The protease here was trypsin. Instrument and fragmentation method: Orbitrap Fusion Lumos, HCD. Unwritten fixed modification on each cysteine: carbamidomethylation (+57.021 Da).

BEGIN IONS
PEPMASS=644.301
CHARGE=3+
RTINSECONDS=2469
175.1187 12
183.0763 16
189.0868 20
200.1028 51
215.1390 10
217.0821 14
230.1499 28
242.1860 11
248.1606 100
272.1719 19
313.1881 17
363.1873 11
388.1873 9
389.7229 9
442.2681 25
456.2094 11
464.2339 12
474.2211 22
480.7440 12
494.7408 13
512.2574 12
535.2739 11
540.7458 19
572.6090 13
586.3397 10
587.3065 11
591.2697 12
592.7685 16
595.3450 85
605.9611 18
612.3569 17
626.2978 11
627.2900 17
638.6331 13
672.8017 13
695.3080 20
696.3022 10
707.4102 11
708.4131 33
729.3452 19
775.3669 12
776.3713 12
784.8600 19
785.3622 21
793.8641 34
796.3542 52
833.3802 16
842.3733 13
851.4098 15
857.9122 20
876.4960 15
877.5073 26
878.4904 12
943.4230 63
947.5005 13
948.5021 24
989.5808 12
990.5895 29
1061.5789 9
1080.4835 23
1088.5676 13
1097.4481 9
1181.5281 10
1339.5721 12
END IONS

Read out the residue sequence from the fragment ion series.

The precursor appears at m/z 644.301 with charge 3+; its neutral mass is 1929.881 Da.

y ions read from the C-terminal end; the starting point is water plus a proton (19.018):
y2 248.1606: +229.1428 = a gap, perhaps K + T
y3 363.1873: +115.0267 = D
y4 464.2339: +101.0466 = T
y5 535.2739: +71.0400 = A
y6 695.3080: +160.0341 = C(+57.02)
y7 796.3542: +101.0462 = T
y8 943.4230: +147.0688 = F
y9 1080.4835: +137.0605 = H
y10 1181.5281: +101.0446 = T
Subtracting the last y ion from MH+: 749.36 = residues not identified by this step

In the b series, reading runs from the N-terminus and begins at a proton (1.007):
b2 217.0821: +216.0748 = a gap, perhaps D + T, or E + S
b4 474.2211: +257.1390 = a gap, perhaps E + K, or R + T
b5 587.3065: +113.0854 = L/I
b7 851.4098: +264.1033 = a gap, perhaps T + Y

b 587.3065 plus y 1181.5281 differs from the neutral mass plus two protons by 163.06 = Y

Reading, N- to C-terminus: {216.0748}{257.1390}LYTHFTCATD{229.1428} (unresolved stretches are given as masses). I and L are not distinguished.

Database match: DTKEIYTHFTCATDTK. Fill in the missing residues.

Gap 216.0748 -> DT (216.075)
Gap 257.1390 -> KE (257.138)
Gap 229.1428 -> TK (229.143)
Peptide mass: 1929.878 Da (calculated).

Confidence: almost certain
Fragment annotation: y2 = 248.1606; y8 = 943.4230; y7 = 796.3542; y13^2+ = 793.8641; y2-H2O = 230.1499; y9 = 1080.4835; b4 = 474.2211; b13^2+ iso1 = 785.3622; a2 = 189.0868; y14^2+ = 857.9122; y6 = 695.3080; b13^2+ = 784.8600; y12^2+ = 729.3452; y9^2+ = 540.7458; y15^3+ = 605.9611; b7 = 851.4098; b2 = 217.0821; y11^2+ = 672.8017; precursor-NH3^3+ = 638.6331; b14^2+ = 842.3733; b8^2+ = 494.7408; y10^2+ = 591.2697; y4 = 464.2339; b4-H2O = 456.2094; y5 = 535.2739; b5 = 587.3065; y3 = 363.1873; y10 = 1181.5281